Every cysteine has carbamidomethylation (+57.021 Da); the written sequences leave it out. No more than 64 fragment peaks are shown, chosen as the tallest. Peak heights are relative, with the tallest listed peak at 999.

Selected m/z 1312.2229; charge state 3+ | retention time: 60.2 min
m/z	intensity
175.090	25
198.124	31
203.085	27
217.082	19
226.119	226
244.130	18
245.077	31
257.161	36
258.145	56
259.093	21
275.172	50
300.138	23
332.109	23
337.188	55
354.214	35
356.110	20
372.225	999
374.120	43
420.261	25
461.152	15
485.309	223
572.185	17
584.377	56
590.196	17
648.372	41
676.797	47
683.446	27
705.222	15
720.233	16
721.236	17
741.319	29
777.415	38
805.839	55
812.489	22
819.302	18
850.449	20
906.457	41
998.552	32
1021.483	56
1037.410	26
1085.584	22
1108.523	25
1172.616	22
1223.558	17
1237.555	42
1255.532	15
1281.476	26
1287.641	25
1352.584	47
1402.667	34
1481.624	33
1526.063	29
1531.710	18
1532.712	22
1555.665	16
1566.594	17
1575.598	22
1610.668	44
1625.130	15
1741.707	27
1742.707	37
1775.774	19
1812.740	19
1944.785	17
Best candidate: MAPPPKEVEEDSEDEEMSEDEEDDSSGEEVVIPQK
How sure: almost certain
Monoisotopic mass: 3933.6303 Da
Explained intensity: 73%
Cleavages seen: 18 of 34
Source protein: Nucleolin (Ncl, A0A8C2QPD9)
Location: 17-51
Taxon: Cricetulus griseus
Stretches of unproven order: M1-A2, P4-V8, E9-D11, S12-E16, M17-E19, D20-E21, G27-E28, Q34-K35
Peak assignments: 275.172 is y2, 372.225 is y3, 485.309 is y4, 584.377 is y5, 683.446 is y6, 812.489 is y7, 998.552 is y9, 1085.584 is y10, 1172.616 is y11, 1287.641 is y12, 1402.667 is y13, 1531.710 is y14, 1775.774 is y16, 203.085 is b2, 300.138 is b3, 850.449 is b8, 1223.558 is b11, 1812.740 is b16, 257.161 is y2-H2O, 258.145 is y2-NH3, 354.214 is y3-H2O, 175.090 is a2, 198.124 is int PQ-CO, 217.082 is int SE, 226.119 is int PQ, 245.077 is int ED, 259.093 is int EE, 332.109 is int EDS, 356.110 is int EED-H2O, 374.120 is int EED, 420.261 is int PPPK, 461.152 is int EEDS, 648.372 is int PPPKEV, 1532.712 is y14 isotope

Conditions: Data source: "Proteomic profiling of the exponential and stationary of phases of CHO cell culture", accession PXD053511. The sample was sourced from Cricetulus griseus. The sample: strain: CHO-K1GS (non-antibody producing); material: cell pellet; medium: CD FortiCHO with 4 mM L-glutamine; treatment: cycloheximide before harvest; dose: 100 µg/ml for 5 min; time: 96 h (exponential phase). Enzyme: trypsin. Fragmentation by HCD; spectra measured on Orbitrap Eclipse.